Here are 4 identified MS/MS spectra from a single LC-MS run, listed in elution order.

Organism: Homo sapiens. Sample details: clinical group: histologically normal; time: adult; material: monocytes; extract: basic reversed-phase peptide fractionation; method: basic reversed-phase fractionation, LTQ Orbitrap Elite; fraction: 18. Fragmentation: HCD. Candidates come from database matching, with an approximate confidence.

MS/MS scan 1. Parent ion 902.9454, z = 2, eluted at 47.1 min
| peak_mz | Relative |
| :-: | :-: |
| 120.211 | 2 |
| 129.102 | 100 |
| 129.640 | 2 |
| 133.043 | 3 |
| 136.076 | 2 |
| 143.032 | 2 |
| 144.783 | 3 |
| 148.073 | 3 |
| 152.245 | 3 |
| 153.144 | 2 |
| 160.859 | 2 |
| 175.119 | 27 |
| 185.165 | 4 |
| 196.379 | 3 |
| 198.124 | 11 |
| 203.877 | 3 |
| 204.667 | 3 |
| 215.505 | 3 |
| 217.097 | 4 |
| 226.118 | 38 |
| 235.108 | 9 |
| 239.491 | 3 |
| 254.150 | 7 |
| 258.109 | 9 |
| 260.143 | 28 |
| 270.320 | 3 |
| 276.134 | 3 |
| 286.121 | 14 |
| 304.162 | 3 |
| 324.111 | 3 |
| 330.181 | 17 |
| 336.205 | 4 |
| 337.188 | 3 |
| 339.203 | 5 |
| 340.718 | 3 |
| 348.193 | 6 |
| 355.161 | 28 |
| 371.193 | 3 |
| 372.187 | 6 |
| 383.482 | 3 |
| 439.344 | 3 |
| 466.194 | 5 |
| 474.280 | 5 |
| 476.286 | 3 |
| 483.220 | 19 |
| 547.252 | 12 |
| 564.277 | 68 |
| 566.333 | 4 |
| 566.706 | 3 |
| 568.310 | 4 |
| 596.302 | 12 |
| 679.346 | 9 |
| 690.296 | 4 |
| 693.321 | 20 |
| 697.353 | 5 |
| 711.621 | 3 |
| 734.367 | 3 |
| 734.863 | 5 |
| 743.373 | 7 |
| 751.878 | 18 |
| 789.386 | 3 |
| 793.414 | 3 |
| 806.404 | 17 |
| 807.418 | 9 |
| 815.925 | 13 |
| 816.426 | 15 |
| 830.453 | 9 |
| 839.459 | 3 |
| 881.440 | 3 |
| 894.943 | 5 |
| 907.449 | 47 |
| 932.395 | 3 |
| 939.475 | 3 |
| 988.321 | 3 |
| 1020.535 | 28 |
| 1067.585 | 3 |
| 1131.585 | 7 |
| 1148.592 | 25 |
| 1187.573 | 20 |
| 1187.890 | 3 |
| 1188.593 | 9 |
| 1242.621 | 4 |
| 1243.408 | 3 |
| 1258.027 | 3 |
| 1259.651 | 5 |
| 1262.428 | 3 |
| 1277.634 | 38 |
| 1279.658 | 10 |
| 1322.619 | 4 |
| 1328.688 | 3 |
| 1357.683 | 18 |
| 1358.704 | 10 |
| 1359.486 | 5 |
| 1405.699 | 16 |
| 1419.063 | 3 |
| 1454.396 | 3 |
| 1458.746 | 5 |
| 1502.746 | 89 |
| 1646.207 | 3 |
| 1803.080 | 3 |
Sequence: (carb)-MKPQEQLTLEPYER
How sure: 99%
Modifications: carbamylation on the N-terminus; Precursor mass error: -3.5 ppm; Bond coverage: 12 of 13; From protein: rRNA 2'-O-methyltransferase fibrillarin (FBL, P22087); Organism: Homo sapiens; Neutral mass: 1803.876 Da
Assigned peaks:
- y1, 175.119
- y2, 304.162
- y4, 564.277
- y5, 693.321
- y6, 806.404
- y7, 907.449
- y8, 1020.535
- y9, 1148.592
- y10, 1277.634
- y11, 1405.699
- y12, 1502.746
- y12++, 751.878
- y13++, 815.925
- y4-NH3, 547.252
- y13-NH3++, 807.418
- b2-NH3, 286.121
- int PQ-CO, 198.124
- int PQ, 226.118
- int QE, 258.109
- int PQE, 355.161
- int EQL, 371.193
- int PQEQ, 483.220
- int PQEQL, 596.302
- int PQEQLT, 697.353
- immonium Y, 136.076
- y13++ isotope, 816.426

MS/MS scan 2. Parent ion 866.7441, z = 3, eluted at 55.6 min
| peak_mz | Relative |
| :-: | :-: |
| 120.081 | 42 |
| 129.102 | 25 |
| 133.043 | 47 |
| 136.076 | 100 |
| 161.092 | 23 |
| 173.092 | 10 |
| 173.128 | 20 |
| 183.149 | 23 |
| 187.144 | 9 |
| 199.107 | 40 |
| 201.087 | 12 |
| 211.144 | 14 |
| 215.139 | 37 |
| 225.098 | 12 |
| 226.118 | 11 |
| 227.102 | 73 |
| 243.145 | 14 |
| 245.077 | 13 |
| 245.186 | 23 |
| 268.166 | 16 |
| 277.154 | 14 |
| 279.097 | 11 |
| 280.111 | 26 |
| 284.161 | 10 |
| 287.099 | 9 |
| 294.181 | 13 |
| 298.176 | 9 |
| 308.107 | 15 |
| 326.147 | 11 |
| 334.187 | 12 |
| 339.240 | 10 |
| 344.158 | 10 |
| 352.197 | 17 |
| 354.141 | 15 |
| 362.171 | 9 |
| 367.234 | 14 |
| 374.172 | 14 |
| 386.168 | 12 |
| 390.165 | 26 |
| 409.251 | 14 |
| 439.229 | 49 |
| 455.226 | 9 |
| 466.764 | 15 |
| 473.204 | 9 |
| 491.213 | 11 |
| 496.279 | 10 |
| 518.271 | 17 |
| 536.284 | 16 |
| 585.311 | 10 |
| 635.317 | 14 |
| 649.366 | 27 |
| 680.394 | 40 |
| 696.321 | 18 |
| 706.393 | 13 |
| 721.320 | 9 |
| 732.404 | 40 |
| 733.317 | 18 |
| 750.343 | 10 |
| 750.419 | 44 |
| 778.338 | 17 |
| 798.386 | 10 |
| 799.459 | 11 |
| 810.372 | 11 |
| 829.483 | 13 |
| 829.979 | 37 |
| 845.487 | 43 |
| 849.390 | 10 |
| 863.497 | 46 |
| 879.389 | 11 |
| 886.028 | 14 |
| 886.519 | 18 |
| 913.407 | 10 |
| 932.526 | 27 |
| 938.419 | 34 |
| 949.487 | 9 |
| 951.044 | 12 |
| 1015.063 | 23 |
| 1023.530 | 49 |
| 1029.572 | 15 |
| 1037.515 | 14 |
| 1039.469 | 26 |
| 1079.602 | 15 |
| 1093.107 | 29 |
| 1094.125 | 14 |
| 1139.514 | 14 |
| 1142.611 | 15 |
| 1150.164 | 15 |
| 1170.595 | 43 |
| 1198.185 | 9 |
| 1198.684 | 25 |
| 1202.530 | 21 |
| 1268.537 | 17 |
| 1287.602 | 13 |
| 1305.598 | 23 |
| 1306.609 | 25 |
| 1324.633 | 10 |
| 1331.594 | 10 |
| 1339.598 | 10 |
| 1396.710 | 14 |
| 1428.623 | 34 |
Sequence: ITHSPLTIC(cam)FPEYTGANKYDEAA
How sure: 99%
Modifications: carbamidomethylation on C9; Precursor mass error: -0.1 ppm; Bond coverage: 15 of 22; From protein: Guanine nucleotide-binding protein G(i) subunit alpha-2 (GNAI2, P04899); Organism: Homo sapiens; Neutral mass: 2597.210 Da
Assigned peaks:
- y2, 161.092
- y6, 696.321
- y7, 810.372
- y9, 938.419
- y10, 1039.469
- y11, 1202.530
- y13, 1428.623
- b2, 215.139
- b3, 352.197
- b4, 439.229
- b5, 536.284
- b6, 649.366
- b7, 750.419
- b8, 863.497
- b9, 1023.530
- b10, 1170.595
- b3-H2O, 334.187
- b5-H2O, 518.271
- b7-H2O, 732.404
- b8-H2O, 845.487
- a2, 187.144
- int SPL, 298.176
- int THS, 326.147
- int TGAN, 344.158
- int FPE, 374.172
- int PEY, 390.165
- int PEYT, 491.213
- immonium F, 120.081
- immonium C(cam), 133.043
- immonium Y, 136.076

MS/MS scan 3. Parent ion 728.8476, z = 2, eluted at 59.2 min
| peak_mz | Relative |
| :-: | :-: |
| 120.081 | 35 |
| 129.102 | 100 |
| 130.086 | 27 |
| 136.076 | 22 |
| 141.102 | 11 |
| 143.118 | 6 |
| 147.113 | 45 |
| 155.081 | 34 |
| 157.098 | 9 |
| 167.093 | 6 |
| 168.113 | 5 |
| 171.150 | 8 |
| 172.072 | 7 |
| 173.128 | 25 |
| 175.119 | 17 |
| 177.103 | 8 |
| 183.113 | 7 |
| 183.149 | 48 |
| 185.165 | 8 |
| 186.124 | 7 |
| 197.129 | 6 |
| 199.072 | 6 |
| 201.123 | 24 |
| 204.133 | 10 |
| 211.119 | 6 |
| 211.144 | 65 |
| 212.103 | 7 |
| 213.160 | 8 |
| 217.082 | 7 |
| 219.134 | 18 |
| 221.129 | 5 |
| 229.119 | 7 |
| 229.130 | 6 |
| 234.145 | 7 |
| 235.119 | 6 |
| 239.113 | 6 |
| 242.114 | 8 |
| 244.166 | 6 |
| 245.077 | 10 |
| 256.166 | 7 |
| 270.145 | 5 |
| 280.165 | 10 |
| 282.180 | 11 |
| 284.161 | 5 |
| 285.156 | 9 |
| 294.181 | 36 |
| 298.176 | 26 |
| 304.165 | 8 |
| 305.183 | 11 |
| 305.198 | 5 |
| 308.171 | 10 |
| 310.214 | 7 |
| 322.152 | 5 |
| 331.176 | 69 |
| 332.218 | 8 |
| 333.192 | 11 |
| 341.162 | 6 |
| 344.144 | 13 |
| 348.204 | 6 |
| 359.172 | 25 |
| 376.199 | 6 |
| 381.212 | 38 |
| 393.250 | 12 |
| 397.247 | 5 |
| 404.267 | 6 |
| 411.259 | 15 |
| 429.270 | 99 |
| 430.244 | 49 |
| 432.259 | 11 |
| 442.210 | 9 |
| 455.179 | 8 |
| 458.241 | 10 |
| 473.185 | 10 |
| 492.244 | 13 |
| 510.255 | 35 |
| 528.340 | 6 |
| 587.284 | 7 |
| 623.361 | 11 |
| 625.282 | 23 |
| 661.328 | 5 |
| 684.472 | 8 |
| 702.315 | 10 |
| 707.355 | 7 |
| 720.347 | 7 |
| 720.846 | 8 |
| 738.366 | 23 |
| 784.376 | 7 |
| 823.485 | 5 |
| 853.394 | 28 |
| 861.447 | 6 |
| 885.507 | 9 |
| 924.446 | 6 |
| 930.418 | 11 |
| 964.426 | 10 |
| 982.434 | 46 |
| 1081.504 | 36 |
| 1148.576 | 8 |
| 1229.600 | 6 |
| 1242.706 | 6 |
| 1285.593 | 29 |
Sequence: (carb)-KGFVEDLDESFK
How sure: 90%
Modifications: carbamylation on the N-terminus; Precursor mass error: -5.2 ppm; Bond coverage: 11 of 11; From protein: Protein disulfide-isomerase TMX3 (TMX3, Q96JJ7); Organism: Homo sapiens; Neutral mass: 1455.681 Da
Assigned peaks:
- y1, 147.113
- y2, 294.181
- y3, 381.212
- y4, 510.255
- y5, 625.282
- y6, 738.366
- y7, 853.394
- y8, 982.434
- y9, 1081.504
- y11, 1285.593
- b2, 229.130
- b3, 376.199
- y1-H2O, 129.102
- y1-NH3, 130.086
- y4-H2O, 492.244
- y8-H2O, 964.426
- b2-H2O, 211.119
- b2-NH3, 212.103
- b3-NH3, 359.172
- b4-NH3, 458.241
- b5-NH3, 587.284
- b6-NH3, 702.315
- b8-NH3, 930.418
- a3, 348.204
- int GFV, 304.165
- int VED, 344.144
- int EDLD, 473.185
- immonium F, 120.081

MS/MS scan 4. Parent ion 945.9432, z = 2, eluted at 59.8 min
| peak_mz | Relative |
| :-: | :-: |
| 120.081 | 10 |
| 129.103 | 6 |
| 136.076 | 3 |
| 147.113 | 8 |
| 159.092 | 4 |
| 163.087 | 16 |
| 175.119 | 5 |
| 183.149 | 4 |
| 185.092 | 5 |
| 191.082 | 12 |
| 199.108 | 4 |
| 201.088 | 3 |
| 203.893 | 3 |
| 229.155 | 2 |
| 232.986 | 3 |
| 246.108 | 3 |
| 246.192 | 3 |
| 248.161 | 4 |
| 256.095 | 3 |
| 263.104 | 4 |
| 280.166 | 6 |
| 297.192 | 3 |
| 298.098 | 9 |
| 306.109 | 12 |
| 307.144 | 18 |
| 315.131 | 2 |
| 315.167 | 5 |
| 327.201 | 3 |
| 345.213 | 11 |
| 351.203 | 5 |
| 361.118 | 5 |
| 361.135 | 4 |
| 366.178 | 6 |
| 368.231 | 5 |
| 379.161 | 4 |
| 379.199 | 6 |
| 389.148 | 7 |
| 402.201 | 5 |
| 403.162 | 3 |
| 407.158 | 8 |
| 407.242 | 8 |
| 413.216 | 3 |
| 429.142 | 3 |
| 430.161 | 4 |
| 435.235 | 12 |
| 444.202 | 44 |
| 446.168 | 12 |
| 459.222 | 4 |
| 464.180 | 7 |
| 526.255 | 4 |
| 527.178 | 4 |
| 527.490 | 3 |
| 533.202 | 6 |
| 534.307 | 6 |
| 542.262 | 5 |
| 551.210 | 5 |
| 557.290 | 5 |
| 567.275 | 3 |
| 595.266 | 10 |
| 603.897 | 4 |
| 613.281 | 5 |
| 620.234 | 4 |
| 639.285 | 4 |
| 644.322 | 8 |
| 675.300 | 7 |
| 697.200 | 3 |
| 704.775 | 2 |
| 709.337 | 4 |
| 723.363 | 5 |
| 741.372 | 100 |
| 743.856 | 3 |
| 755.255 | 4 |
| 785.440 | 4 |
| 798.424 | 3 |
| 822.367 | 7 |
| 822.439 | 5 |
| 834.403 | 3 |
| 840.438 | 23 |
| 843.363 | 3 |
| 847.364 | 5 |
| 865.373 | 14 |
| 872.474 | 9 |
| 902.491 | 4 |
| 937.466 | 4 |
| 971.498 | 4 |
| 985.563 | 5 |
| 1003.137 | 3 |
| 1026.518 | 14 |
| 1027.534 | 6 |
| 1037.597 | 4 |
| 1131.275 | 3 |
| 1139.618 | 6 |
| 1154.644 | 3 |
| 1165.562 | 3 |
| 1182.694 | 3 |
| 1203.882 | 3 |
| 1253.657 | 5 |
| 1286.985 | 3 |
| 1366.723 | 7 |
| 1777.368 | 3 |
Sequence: (carb)-FDTGSSNLWVPSIHC(cam)K
How sure: 99%
Modifications: carbamylation on the N-terminus and carbamidomethylation on C15; Precursor mass error: -0.6 ppm; Bond coverage: 15 of 15; From protein: Cathepsin D (CTSD, P07339); Organism: Homo sapiens; Neutral mass: 1889.872 Da
Assigned peaks:
- y1, 147.113
- y2, 307.144
- y3, 444.202
- y4, 557.290
- y5, 644.322
- y6, 741.372
- y7, 840.438
- y8, 1026.518
- y9, 1139.618
- y10, 1253.657
- b1, 191.082
- b2, 306.109
- b3, 407.158
- b4, 464.180
- b5, 551.210
- b8, 865.373
- y1-H2O, 129.103
- y6-H2O, 723.363
- y7-H2O, 822.439
- b3-H2O, 389.148
- b4-H2O, 446.168
- b5-H2O, 533.202
- b6-H2O, 620.234
- b8-H2O, 847.364
- a1, 163.087
- a3, 379.161
- int PS, 185.092
- int TGS, 246.108
- int HC(cam), 298.098
- int SNL, 315.167
- int DTGS, 361.135
- int SSNL, 402.201
- int PSIH, 435.235
- int PSIHC(cam), 595.266
- immonium F, 120.081
- immonium W, 159.092